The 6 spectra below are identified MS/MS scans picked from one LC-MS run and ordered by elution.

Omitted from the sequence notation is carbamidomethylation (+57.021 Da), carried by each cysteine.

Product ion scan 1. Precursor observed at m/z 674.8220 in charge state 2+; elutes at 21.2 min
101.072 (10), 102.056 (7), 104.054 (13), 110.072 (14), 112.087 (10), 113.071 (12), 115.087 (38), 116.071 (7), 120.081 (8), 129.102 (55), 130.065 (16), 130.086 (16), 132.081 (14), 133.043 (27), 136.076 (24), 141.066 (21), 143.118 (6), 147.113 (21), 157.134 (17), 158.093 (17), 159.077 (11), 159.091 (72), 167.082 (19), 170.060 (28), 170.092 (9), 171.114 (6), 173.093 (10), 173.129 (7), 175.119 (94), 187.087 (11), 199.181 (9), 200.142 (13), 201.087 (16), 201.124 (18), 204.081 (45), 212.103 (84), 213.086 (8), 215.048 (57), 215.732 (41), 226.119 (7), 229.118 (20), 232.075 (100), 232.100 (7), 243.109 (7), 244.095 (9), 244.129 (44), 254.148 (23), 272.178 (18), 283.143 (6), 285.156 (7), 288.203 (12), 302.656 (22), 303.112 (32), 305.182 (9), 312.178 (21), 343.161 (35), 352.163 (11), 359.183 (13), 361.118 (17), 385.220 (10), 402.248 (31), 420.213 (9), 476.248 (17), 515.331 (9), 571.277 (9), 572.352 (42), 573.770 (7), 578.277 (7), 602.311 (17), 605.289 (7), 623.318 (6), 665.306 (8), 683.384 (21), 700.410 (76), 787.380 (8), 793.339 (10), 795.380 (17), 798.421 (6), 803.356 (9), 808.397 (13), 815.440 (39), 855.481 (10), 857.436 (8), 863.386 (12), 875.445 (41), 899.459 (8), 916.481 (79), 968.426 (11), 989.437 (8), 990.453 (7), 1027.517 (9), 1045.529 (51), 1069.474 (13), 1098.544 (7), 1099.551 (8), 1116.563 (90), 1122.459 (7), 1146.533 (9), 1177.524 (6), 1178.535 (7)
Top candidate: ACAETDQGINLR at M+1 (99%)
Protein's organism: Echinococcus multilocularis
Fragment ions: 101.072 -> immonium Q, 102.056 -> immonium E, 112.087 -> immonium R-NH3, 133.043 -> immonium C(cam), 158.093 -> y1-NH3, 175.119 -> y1, 204.081 -> a2, 232.075 -> b2, 285.156 -> int GIN, 288.203 -> y2, 303.112 -> b3, 361.118 -> int CAE, 385.220 -> y3-NH3, 402.248 -> y3, 515.331 -> y4, 572.352 -> y5, 683.384 -> y6-NH3, 700.410 -> y6, 815.440 -> y7, 899.459 -> y8-NH3, 916.481 -> y8, 1027.517 -> y9-H2O, 1045.529 -> y9, 1098.544 -> y10-H2O, 1099.551 -> y10-H2O 13C, 1116.563 -> y10

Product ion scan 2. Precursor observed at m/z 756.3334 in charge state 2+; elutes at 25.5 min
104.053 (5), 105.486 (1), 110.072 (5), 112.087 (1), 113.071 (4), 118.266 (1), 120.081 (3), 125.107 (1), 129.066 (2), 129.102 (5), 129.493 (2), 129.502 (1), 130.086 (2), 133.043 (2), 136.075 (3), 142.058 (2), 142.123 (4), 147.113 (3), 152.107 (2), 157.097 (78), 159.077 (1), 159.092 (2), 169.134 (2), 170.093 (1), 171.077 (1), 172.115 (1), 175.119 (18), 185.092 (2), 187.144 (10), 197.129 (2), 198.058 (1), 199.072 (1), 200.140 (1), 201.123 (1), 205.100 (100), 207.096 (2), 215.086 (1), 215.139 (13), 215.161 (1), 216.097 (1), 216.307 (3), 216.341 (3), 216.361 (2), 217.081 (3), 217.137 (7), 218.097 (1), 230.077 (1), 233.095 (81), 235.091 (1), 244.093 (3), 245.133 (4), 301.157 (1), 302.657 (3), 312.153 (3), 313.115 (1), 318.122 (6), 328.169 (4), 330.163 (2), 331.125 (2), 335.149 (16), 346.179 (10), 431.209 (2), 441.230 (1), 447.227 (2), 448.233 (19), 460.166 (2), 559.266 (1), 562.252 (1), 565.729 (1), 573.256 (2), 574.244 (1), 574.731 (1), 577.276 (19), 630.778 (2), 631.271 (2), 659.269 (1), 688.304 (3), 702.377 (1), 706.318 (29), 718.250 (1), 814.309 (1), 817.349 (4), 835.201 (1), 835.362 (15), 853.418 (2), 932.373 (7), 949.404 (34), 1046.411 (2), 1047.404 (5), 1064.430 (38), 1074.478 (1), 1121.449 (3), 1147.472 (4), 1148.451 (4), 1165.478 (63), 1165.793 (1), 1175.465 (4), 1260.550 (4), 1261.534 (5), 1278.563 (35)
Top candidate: TMLTDNEEELCR at M+1 (99%)
Protein's organism: Echinococcus multilocularis
Fragment ions: 104.053 -> immonium M, 112.087 -> immonium R-NH3, 133.043 -> immonium C(cam), 175.119 -> y1, 187.144 -> int LT-CO, 197.129 -> int LT-H2O, 199.072 -> int TD-H2O, 205.100 -> a2, 215.086 -> b2-H2O, 215.139 -> int LT, 216.097 -> int NE-CO, 217.081 -> int TD, 217.137 -> int ML-CO, 230.077 -> int DN, 233.095 -> b2, 244.093 -> int NE, 245.133 -> int ML, 312.153 -> int LTD-H2O, 313.115 -> int TDN-H2O, 318.122 -> y2-NH3, 328.169 -> b3-H2O, 330.163 -> int LTD, 331.125 -> int TDN, 335.149 -> y2, 346.179 -> b3, 431.209 -> y3-NH3, 447.227 -> b4, 448.233 -> y3, 460.166 -> int TDNE, 559.266 -> y4-H2O, 562.252 -> b5, 574.731 -> y9-NH3²⁺, 577.276 -> y4, 630.778 -> y10-H2O²⁺, 631.271 -> y10-NH3²⁺, 659.269 -> b6-NH3, 688.304 -> y5-H2O, 706.318 -> y5, 817.349 -> y6-H2O, 835.362 -> y6, 932.373 -> y7-NH3, 949.404 -> y7, 1047.404 -> y8-NH3, 1064.430 -> y8, 1147.472 -> y9-H2O, 1148.451 -> y9-NH3, 1165.478 -> y9, 1260.550 -> y10-H2O, 1261.534 -> y10-NH3, 1278.563 -> y10

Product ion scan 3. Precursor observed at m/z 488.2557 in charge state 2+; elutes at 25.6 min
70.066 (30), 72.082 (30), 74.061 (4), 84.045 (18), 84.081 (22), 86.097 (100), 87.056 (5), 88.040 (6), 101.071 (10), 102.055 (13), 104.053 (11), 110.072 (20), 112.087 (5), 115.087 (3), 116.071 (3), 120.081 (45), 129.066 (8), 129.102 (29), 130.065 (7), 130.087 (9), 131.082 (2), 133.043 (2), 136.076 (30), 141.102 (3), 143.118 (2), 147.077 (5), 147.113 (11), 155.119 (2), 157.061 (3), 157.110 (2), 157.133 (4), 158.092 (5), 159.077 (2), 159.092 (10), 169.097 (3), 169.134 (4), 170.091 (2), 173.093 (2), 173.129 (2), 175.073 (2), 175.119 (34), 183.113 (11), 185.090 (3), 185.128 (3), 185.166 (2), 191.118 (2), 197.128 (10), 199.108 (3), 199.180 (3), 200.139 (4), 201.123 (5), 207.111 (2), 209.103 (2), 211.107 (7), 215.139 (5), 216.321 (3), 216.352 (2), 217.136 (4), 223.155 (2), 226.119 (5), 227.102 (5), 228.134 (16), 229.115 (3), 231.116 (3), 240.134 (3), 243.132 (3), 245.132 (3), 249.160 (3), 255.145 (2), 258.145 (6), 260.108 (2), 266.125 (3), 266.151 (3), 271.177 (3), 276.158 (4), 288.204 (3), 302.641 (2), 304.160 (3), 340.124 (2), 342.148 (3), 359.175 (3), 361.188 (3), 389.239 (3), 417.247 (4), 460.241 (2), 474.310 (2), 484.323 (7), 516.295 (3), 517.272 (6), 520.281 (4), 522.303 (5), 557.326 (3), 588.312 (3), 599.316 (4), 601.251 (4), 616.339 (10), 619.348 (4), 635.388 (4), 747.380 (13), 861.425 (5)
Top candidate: LNMQALER at M+1 (90%)
Protein's organism: Echinococcus multilocularis
Fragment ions: 84.045 -> immonium E-H2O, 86.097 -> immonium L/I, 87.056 -> immonium N, 101.071 -> immonium Q, 102.055 -> immonium E, 104.053 -> immonium M, 112.087 -> immonium R-NH3, 157.110 -> y1-H2O, 158.092 -> y1-NH3, 175.119 -> y1, 200.139 -> a2, 211.107 -> b2-NH3, 228.134 -> b2, 304.160 -> y2, 342.148 -> b3-NH3, 359.175 -> b3, 417.247 -> y3, 599.316 -> y5-NH3, 616.339 -> y5, 747.380 -> y6, 861.425 -> y7

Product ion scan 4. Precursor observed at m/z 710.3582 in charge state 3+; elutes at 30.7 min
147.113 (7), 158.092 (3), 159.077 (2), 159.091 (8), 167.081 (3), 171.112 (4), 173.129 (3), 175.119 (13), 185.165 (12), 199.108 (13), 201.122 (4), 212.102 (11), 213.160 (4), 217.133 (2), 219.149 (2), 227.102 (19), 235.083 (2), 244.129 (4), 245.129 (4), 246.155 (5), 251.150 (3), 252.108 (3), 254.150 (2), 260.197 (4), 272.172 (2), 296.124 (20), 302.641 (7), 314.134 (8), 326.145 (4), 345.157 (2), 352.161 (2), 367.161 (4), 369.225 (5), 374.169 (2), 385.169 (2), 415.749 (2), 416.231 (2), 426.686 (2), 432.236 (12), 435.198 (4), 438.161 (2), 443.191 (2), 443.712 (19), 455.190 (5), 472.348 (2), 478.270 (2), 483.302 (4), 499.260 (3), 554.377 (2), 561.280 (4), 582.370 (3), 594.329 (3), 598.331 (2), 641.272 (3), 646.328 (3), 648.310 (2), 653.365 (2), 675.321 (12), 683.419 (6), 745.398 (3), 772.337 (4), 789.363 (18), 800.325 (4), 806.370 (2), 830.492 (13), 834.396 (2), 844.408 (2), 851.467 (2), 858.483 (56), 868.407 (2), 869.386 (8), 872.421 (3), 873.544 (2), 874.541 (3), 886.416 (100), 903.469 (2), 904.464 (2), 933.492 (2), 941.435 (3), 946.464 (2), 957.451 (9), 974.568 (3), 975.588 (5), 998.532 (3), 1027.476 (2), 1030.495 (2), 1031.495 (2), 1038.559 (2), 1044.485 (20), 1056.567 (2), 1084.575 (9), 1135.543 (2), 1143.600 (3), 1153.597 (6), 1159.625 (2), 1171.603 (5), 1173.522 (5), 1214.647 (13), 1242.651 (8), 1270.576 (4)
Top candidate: LVNRVEFPESAPNNEWAR at M+1 (99%)
Protein's organism: Echinococcus multilocularis
Fragment ions: 158.092 -> y1-NH3, 159.077 -> int SA, 159.091 -> immonium W, 175.119 -> y1, 185.165 -> a2, 199.108 -> int PE-CO, 212.102 -> int PN, 213.160 -> b2, 217.133 -> int FP-CO, 227.102 -> int PE, 245.129 -> int FP, 246.155 -> y2, 296.124 -> int PES-H2O, 314.134 -> int PES, 326.145 -> int PNN, 374.169 -> int EFP, 385.169 -> int PESA, 432.236 -> y3, 435.198 -> y7-NH3²⁺, 443.712 -> y7²⁺, 455.190 -> int PNNE, 478.270 -> b8²⁺, 483.302 -> b4, 499.260 -> int NRVE, 554.377 -> a5, 561.280 -> y4, 582.370 -> b5, 641.272 -> int PNNEW, 675.321 -> y5, 772.337 -> y6-NH3, 789.363 -> y6, 830.492 -> a7, 858.483 -> b7, 868.407 -> y7-H2O, 869.386 -> y7-NH3, 886.416 -> y7, 957.451 -> y8, 1044.485 -> y9, 1084.575 -> b9, 1153.597 -> b10-H2O, 1171.603 -> b10, 1173.522 -> y10, 1214.647 -> a11, 1242.651 -> b11, 1270.576 -> y11

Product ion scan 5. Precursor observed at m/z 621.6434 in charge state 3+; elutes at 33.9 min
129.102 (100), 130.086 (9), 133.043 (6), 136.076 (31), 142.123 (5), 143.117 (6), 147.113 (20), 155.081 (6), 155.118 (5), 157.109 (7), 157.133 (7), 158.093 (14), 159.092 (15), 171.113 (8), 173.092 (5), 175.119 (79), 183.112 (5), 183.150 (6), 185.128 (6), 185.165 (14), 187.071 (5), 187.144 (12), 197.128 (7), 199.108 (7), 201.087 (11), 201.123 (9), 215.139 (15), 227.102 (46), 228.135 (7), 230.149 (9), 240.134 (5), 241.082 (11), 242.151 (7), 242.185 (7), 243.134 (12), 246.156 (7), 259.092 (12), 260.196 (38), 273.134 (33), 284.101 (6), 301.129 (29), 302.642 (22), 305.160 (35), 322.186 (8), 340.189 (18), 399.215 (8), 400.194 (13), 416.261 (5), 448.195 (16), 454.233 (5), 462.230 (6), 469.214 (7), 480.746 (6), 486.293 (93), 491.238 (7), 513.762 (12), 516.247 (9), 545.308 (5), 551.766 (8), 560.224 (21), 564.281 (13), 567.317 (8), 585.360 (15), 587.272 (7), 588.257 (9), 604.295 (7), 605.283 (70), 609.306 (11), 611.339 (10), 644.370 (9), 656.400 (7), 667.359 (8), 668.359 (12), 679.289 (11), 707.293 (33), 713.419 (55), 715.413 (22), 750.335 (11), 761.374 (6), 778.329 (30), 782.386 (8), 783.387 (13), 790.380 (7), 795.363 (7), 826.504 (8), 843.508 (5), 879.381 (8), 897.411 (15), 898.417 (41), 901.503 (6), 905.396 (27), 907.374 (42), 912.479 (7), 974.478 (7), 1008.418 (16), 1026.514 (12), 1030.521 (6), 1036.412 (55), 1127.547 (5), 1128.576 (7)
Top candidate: RQDCFAEELGAVPEIK at M+1 (99%)
Protein's organism: Echinococcus multilocularis
Fragment ions: 129.102 -> y1-H2O, 130.086 -> y1-NH3, 133.043 -> immonium C(cam), 147.113 -> y1, 228.135 -> int GAV, 242.151 -> int LGA, 242.185 -> y2-H2O, 260.196 -> y2, 340.189 -> int PEI, 400.194 -> b3, 486.293 -> y4, 560.224 -> b4, 585.360 -> y5, 656.400 -> y6, 707.293 -> b5, 713.419 -> y7, 750.335 -> a6, 778.329 -> b6, 826.504 -> y8, 879.381 -> a7, 907.374 -> b7, 1008.418 -> a8, 1036.412 -> b8

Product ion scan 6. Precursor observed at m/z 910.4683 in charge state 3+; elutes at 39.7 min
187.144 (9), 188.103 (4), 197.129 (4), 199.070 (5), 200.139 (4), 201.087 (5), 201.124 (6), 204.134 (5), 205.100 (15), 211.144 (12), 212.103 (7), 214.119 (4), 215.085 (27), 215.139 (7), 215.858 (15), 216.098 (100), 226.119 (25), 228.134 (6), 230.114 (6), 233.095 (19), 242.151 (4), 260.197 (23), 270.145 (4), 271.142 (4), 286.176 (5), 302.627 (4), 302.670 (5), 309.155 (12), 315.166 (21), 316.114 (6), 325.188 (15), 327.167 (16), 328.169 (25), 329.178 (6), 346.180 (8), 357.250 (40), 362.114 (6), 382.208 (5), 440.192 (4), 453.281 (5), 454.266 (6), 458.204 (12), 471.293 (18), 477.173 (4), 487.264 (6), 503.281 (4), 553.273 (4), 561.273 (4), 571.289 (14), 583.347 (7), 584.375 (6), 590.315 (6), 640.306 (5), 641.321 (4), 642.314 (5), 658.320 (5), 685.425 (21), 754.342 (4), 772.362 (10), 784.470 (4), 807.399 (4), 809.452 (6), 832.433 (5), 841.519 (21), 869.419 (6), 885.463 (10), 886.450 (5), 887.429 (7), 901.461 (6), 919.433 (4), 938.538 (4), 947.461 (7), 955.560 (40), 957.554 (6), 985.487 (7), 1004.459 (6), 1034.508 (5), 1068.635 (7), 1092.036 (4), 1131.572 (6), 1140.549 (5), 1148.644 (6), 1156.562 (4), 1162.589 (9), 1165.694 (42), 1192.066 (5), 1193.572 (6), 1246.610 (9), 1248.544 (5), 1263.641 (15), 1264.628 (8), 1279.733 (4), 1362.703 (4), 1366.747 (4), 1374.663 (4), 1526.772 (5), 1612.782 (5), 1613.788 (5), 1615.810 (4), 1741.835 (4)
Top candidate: TNVPQTMLSTQCSNPINGVTLNPLK at M+2 (99%)
Protein's organism: Echinococcus multilocularis
Fragment ions: 187.144 -> int TL-CO, 188.103 -> a2, 197.129 -> int VP, 199.070 -> b2-NH3, 200.139 -> int IN-CO, 201.124 -> int LS, 205.100 -> int TM-CO, 211.144 -> int PI, 212.103 -> int NP, 214.119 -> int NV, 215.085 -> int TM-H2O, 215.139 -> int TL, 216.098 -> b2, 226.119 -> int PQ, 228.134 -> int IN, 230.114 -> int QT, 233.095 -> int TM, 260.197 -> y2, 271.142 -> int NGV, 309.155 -> int PQT-H2O, 315.166 -> b3, 325.188 -> int VPQ, 327.167 -> int PQT, 328.169 -> int TML-H2O, 346.180 -> int TML, 357.250 -> y3, 362.114 -> int CSN, 382.208 -> int PING, 453.281 -> y4-H2O, 454.266 -> y4-NH3, 458.204 -> int PQTM, 471.293 -> y4, 477.173 -> int STQC, 571.289 -> int PQTML, 583.347 -> y11²⁺, 584.375 -> y5, 641.321 -> b6, 658.320 -> int PQTMLS, 685.425 -> y6, 754.342 -> b7-H2O, 772.362 -> b7, 841.519 -> y8, 885.463 -> b8, 938.538 -> y9-NH3, 955.560 -> y9, 1068.635 -> y10, 1165.694 -> y11, 1279.733 -> y12, 1366.747 -> y13

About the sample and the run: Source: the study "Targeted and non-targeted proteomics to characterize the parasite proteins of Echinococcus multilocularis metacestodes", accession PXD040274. Sampled organism(s): Echinococcus multilocularis. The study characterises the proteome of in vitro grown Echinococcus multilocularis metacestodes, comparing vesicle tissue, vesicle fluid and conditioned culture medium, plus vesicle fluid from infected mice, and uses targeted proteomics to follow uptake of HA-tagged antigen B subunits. Recorded for this sample: material: metacestode vesicle tissue; method: nanoLC C18, Q Exactive, data-dependent label-free. For digestion, trypsin was used. The technique used to fragment the peptides was HCD.